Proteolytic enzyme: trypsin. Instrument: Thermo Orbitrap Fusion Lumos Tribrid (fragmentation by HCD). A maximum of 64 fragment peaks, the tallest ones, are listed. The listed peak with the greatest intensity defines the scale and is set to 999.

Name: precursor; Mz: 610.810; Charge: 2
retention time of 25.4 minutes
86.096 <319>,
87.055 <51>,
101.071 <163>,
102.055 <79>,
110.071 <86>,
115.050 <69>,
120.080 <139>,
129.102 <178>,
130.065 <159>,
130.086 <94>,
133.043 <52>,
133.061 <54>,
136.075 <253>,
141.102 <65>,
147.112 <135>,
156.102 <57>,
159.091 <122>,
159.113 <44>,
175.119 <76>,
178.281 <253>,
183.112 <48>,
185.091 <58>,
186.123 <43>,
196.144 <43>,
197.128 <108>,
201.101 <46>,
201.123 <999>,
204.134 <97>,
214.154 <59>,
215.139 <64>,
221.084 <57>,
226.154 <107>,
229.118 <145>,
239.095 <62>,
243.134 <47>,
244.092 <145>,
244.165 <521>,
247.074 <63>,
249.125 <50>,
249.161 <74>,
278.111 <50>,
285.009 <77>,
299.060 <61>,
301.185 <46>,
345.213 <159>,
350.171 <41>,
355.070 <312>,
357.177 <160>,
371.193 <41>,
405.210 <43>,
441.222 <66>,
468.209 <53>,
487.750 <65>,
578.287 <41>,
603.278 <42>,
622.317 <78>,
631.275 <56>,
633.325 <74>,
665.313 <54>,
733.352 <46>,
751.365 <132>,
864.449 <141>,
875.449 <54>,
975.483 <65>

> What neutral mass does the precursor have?
1219.605 Da, calculated as (m/z − 1.00728) × 2.

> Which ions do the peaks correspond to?
147.112 (y1 +K); 244.165 (y2 +P); 345.213 (y3 +T); 622.317 (y5 +NY); 751.365 (y6 +E); 864.449 (y7 +L); 229.118 (b2 +DI); 357.177 (b3 +Q); 129.102 (y1-H2O); 130.086 (y1-NH3); 226.154 (y2-H2O); 733.352 (y6-H2O); 975.483 (y8-NH3); 487.750 (y8-H2O 2+); 201.123 (a2); 215.139 (int. LE-CO); 243.134 (int. LE); 244.092 (int. EN); 278.111 (int. NY); 371.193 (int. QLE); 86.096 (imm L/I); 87.055 (imm N); 101.071 (imm Q); 102.055 (imm E); 136.075 (imm Y)

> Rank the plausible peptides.
DIQLENYTPK, 99%

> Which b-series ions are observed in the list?
b2 and b3.

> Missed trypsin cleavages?
None.